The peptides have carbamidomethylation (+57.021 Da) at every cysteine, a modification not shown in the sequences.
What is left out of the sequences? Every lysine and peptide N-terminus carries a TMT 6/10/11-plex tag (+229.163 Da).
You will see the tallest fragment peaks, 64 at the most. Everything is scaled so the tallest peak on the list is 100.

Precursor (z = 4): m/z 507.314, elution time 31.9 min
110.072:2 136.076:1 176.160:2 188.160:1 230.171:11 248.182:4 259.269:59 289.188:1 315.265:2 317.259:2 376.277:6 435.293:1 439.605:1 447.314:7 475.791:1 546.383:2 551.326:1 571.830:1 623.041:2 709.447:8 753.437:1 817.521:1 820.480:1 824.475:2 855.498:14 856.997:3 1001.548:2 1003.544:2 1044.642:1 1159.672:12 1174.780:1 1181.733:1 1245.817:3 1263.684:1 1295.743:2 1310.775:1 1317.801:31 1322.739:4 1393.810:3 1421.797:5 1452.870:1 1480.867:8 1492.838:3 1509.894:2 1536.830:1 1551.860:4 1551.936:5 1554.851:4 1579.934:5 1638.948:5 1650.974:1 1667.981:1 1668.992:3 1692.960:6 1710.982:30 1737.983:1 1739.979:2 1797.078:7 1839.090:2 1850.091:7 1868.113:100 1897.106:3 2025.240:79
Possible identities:
1. EKEKDYVAK (99%)
PTMs: only the fixed ones
Backbone bonds with an ion: 7 of 8
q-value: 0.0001
Protein's organism: Bacillus subtilis
Measured neutral mass: 2025.227 Da
Ions assigned:
ion	m/z
y1	376.277
y2	447.314
y3	546.383
y4	709.447
y5	824.475
y6	1181.733
y7	1310.775
b5	1317.801
b6	1480.867
b7	1579.934
b8	1650.974
a3	817.521
a6	1452.870
a7	1551.936
imm Y	136.076
intact tag	230.171

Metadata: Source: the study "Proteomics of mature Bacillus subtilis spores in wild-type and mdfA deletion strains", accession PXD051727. In terms of species, the sample is from Bacillus subtilis PY79. Experimental condition: strain: PY79; material: mature spores; extract: high pH reversed-phase peptide fraction; fraction: 4. Peptides were produced with trypsin as the protease. Instrument used: Orbitrap Fusion.